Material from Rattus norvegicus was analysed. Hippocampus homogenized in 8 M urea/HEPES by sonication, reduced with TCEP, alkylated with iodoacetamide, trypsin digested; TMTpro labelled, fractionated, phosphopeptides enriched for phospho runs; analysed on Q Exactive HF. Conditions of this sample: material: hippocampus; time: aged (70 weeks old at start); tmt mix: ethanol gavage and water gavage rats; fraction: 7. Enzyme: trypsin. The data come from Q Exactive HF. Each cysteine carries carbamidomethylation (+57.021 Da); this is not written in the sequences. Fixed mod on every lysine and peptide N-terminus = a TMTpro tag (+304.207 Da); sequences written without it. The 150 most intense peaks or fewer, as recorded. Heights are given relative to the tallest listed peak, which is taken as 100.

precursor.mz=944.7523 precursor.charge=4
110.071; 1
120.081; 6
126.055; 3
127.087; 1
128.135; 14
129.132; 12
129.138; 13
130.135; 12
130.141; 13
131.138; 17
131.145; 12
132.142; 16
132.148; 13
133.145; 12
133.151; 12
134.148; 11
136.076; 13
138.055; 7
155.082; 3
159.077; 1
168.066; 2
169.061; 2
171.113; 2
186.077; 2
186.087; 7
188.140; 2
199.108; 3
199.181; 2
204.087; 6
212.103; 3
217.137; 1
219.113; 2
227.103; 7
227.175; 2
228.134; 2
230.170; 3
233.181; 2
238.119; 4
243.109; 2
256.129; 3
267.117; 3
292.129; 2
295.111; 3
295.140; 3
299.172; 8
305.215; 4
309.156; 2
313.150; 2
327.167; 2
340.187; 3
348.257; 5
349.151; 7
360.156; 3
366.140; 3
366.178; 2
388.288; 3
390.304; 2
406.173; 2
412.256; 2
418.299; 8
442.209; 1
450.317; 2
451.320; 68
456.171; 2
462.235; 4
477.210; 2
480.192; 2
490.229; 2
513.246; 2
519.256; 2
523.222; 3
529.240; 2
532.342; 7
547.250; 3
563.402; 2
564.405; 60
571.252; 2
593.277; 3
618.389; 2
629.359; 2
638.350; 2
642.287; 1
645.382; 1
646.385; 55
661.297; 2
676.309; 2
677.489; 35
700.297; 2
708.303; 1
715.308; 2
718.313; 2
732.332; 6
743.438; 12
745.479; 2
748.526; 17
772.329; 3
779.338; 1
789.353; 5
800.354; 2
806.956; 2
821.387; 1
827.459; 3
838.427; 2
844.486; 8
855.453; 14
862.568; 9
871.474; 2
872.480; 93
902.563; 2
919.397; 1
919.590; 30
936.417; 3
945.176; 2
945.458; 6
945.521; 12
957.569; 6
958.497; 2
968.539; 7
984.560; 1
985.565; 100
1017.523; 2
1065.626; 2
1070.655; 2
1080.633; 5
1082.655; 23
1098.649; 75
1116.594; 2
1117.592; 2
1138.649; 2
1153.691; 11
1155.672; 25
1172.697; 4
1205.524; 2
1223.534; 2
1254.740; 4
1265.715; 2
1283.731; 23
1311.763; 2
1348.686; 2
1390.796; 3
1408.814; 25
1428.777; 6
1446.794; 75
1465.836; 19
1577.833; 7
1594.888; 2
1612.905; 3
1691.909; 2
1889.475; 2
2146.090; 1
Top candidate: INNPELLGQYMIDAGTEFGPGTAYGNALIK, high, 99%
Modifications: only the fixed ones
Precursor mass error: +0.3 ppm
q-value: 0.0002
Observed mass: 3774.980 Da
Residues whose order the peaks leave open: I12-T16
Assigned peaks:
ion	m/z
b6	985.565
b5	872.480
b7	1098.649
b10	1446.794
y1	451.320
y2	564.405
b3	646.385
y3	677.489
y6	919.590
y11	1408.814
b8	1155.672
y7	1082.655
b9	1283.731
y12	1465.836
y4	748.526
reporter	131.138
reporter	132.142
b5-NH3	855.453
reporter	128.135
reporter	132.148
imm. Y	136.076
reporter	129.138
reporter	130.141
reporter	129.132
reporter	133.145
b4	743.438
reporter	131.145
reporter	133.151
reporter	130.135
reporter	134.148
y8	1153.691
y5	862.568
LGQ internal	299.172
a5	844.486
b1	418.299
b11	1577.833
PE internal	227.103
b2	532.342
GQ internal	186.087
GQY internal	349.151
b6-NH3	968.539
a6	957.569
b10-H2O	1428.777
imm. F	120.081
b7-H2O	1080.633
y9	1254.740
intact tag	305.215
LGQY internal	462.235
PGT-H2O internal	238.119
YM internal	295.111
YMID internal	523.222
PGT internal	256.129
y11-H2O	1390.796
PGTAYG internal	547.250
YM-CO internal	267.117
MID internal	360.156
PEL internal	340.187
PE-CO internal	199.108
NP internal	212.103
y13	1612.905
GP internal	155.082
QY internal	292.129
PGTA internal	327.167
GQYM internal	480.192
PGTAY internal	490.229
GNA internal	243.109
y6-NH3	902.563
y7-NH3	1065.626
y10	1311.763
b8-NH3	1138.649
GPGT internal	313.150
y13-H2O	1594.888
a7	1070.655
a3	618.389
AYGN internal	406.173
PELLGQ internal	638.350
LL-CO internal	199.181
y14++	871.474
y13++	806.956
b9-H2O	1265.715
LLGQ internal	412.256
a1	390.304
LG internal	171.113
b3-NH3	629.359
LL internal	227.175
b17-H2O	2146.090
GT internal	159.077
GP-CO internal	127.087